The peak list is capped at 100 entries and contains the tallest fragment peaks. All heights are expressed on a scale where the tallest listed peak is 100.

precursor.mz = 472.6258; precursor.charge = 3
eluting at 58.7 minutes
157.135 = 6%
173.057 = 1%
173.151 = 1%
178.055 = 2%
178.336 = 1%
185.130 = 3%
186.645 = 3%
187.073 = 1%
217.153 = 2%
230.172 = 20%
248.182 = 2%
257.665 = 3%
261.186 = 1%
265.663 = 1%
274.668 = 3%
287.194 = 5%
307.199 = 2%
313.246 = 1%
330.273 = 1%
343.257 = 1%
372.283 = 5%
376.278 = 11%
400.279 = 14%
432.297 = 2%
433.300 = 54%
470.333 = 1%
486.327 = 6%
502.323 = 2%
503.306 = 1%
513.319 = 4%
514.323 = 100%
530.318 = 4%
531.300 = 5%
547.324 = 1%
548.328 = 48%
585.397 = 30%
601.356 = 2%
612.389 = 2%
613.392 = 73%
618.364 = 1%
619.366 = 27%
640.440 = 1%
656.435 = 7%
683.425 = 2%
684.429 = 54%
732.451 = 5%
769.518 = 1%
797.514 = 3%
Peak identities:
tag ion: 230.172
b1+: 287.194
a2+: 372.283
y1+: 376.278
b2+: 400.279
a3+: 486.327
b3+: 514.323
y3-H2O+: 585.397
b4+: 613.392
a5+: 656.435
b5+: 684.429
y4+: 732.451
Likeliest peptide: [TMT6plex]-GLNVAEVQK[TMT6plex] (high, 99%)
PTMs: a TMT 6/10/11-plex tag on the N-terminus and a TMT 6/10/11-plex tag on K9; Mass error: +0.4 ppm; Share of listed intensity explained: 63%; Precursor neutral mass: 1414.856 Da

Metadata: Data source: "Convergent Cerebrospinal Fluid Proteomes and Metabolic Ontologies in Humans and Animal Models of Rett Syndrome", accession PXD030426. Organisms in this study: Homo sapiens and Rattus norvegicus. Proteolysis was carried out with trypsin. Setup: Orbitrap Fusion Lumos, HCD.